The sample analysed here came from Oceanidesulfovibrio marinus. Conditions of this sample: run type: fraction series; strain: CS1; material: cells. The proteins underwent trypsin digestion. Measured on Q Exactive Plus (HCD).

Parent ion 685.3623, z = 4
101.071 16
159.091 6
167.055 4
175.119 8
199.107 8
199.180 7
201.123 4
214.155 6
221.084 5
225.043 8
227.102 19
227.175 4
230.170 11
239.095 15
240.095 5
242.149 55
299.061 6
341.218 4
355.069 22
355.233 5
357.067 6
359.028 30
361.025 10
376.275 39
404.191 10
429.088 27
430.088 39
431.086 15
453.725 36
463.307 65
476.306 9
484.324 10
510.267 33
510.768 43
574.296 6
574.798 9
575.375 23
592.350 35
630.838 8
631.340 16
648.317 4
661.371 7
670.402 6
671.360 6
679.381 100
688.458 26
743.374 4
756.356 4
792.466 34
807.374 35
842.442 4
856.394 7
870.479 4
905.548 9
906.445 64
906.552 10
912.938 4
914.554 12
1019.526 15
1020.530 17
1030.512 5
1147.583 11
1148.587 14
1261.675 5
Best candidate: (+229.16)-FVVLPEIAETDAGHC(+57.02)AEWPLVR [probable]
Molecular formula: C122[13C]4H193N30[15N]O35S
Calculated mass: 2737.4101 Da
Mass error: +3.7 ppm
Explained intensity: 13%
Protein match: Histidine phosphatase family protein (DQK91_05450, A0A6P1ZLT9)
Protein positions: 73-94
Taxon: Oceanidesulfovibrio marinus
Order not fixed by the main ion series: F1-V2, P5-E6, A8-E9, T10-D11, A12-H14, A16-E17, P19-V21
Ion assignments:
101.071 16 ?
159.091 6 imm W
167.055 4 ?
175.119 8 y1
199.107 8 ?
199.180 7 ?
201.123 4 ?
214.155 6 ?
221.084 5 ?
225.043 8 ?
227.102 19 ?
227.175 4 ?
230.170 11 tag ion
239.095 15 ?
240.095 5 ?
242.149 55 ?
299.061 6 ?
341.218 4 ?
355.069 22 ?
355.233 5 ?
357.067 6 ?
359.028 30 ?
361.025 10 ?
376.275 39 ?
404.191 10 ?
429.088 27 ?
430.088 39 ?
431.086 15 ?
453.725 36 ?
463.307 65 ?
476.306 9 b2
484.324 10 y4
510.267 33 ?
510.768 43 ?
574.296 6 ?
574.798 9 ?
575.375 23 b3
592.350 35 ?
630.838 8 ?
631.340 16 ?
648.317 4 y11(2+)
661.371 7 ?
670.402 6 y5
671.360 6 ?
679.381 100 ?
688.458 26 b4
743.374 4 ?
756.356 4 y13(2+)
792.466 34 ?
807.374 35 ?
842.442 4 ?
856.394 7 y15(2+)
870.479 4 y7
905.548 9 ?
906.445 64 ?
906.552 10 ?
912.938 4 y16(2+)
914.554 12 b6
1019.526 15 ?
1020.530 17 ?
1030.512 5 y8
1147.583 11 ?
1148.587 14 ?
1261.675 5 ?
Likely co-fragmented peptide: (+229.16)-M(+15.99)SDLDVLQLISESK(+229.16), charge 3, m/z 684.72; its peaks: 376.275 y1, 463.307 y2, 592.350 y3, 679.381 y4, 792.466 y5, 807.374 b5, 905.548 y6, 906.445 b6, 1019.526 b7, 1147.583 b8